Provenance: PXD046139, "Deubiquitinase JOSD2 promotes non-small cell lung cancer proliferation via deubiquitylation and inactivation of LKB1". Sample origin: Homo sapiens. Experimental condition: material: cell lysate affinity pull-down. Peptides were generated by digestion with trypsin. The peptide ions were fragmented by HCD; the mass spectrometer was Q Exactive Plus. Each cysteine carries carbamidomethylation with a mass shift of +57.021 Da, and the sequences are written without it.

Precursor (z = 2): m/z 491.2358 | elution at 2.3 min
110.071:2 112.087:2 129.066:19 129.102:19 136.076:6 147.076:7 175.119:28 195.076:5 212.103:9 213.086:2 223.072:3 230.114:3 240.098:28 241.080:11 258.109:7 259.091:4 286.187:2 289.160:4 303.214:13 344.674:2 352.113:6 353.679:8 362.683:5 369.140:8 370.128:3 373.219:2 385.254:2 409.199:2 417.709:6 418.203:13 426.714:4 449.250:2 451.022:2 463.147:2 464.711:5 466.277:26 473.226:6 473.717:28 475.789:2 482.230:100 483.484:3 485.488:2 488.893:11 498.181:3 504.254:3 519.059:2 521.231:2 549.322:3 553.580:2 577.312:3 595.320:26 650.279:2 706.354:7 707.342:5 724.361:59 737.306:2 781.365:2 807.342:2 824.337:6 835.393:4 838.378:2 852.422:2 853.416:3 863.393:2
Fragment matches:
| m/z | ion |
|---|---|
| 175.12 | y1 +R |
| 303.21 | y2 +K |
| 466.28 | y3 +Y |
| 595.32 | y4 +E |
| 724.36 | y5 +E |
| 362.68 | y5++ |
| 852.42 | y6 +Q |
| 426.71 | y6++ |
| 258.11 | b2 +EQ |
| 286.19 | y2-NH3 |
| 449.25 | y3-NH3 |
| 577.31 | y4-H2O |
| 289.16 | y4-H2O++ |
| 706.35 | y5-H2O |
| 707.34 | y5-NH3 |
| 353.68 | y5-H2O++ |
| 835.39 | y6-NH3 |
| 417.71 | y6-H2O++ |
| 418.20 | y6-NH3++ |
| 240.10 | b2-H2O |
| 241.08 | b2-NH3 |
| 369.14 | b3-H2O |
| 370.13 | b3-NH3 |
| 498.18 | b4-H2O |
| 230.11 | a2 |
| 482.23 | prec-H2O++ |
| 259.09 | internal-EE |
| 112.09 | imm(R-NH3) |
| 136.08 | imm(Y) |
Putative IDs:
- EQEEYKR (prob. 60%)
- QEEEYKR (prob. 35%)
The evidence is split between these peptides.
Neutral mass: 980.457 Da